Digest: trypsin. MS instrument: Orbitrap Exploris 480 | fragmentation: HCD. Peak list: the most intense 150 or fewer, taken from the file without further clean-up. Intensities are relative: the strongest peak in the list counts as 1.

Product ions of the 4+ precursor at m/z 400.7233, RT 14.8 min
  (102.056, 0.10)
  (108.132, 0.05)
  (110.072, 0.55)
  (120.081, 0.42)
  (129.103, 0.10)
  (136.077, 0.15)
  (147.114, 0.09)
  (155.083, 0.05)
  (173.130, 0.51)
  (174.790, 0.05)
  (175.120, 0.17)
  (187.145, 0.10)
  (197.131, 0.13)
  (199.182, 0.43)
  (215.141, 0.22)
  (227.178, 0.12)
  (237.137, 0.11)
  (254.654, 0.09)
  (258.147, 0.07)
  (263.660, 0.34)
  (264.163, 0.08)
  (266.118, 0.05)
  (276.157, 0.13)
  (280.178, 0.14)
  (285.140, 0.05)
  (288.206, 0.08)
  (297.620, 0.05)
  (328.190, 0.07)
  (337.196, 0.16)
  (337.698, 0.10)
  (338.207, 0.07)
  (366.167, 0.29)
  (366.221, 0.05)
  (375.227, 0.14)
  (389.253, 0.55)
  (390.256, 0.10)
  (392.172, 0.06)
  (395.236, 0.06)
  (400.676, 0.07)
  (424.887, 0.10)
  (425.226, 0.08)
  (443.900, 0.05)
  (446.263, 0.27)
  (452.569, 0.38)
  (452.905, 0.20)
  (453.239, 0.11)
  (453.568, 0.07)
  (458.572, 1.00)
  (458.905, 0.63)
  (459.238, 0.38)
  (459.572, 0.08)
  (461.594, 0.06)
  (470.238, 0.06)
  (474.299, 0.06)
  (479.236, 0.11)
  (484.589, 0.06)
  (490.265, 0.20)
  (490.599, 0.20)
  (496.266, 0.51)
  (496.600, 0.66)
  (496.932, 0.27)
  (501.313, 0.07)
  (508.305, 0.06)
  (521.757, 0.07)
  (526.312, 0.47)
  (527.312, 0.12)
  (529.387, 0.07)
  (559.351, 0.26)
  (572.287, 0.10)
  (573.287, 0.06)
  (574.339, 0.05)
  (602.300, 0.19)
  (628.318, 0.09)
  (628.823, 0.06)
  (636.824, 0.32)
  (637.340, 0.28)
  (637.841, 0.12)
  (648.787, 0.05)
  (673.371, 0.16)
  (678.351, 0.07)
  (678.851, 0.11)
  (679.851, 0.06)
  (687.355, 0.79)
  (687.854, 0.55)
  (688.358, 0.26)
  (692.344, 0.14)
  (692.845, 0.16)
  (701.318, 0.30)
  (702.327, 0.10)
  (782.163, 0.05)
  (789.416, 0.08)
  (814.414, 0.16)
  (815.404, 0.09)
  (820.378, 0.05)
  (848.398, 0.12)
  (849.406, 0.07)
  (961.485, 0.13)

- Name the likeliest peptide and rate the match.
  ILTGRQEEFHTLR [secure, 99%]

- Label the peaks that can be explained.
  175.120: y1
288.206: y2
389.253: y3
526.312: y4
263.660: y4²⁺
673.371: y5
337.196: y5²⁺
636.824: y10²⁺
424.887: y10³⁺
687.355: y11²⁺
458.572: y11³⁺
496.266: y12³⁺
227.178: b2
508.305: y4-H2O
254.654: y4-H2O²⁺
328.190: y5-H2O²⁺
521.757: y8-NH3²⁺
628.318: y10-NH3²⁺
678.351: y11-H2O²⁺
678.851: y11-NH3²⁺
199.182: a2
187.145: internal LT-CO
197.131: internal LT-H2O
215.141: internal LT
102.056: imm E
110.072: imm H
120.081: imm F
264.163: y4²⁺ M+1
337.698: y5²⁺ M+1
390.256: y3 M+1
458.905: y11³⁺ M+1
459.238: y11³⁺ M+2
459.572: y11³⁺ M+3
496.600: y12³⁺ M+1
496.932: y12³⁺ M+2
527.312: y4 M+1
628.823: y10-NH3²⁺ M+1
687.854: y11²⁺ M+1
688.358: y11²⁺ M+2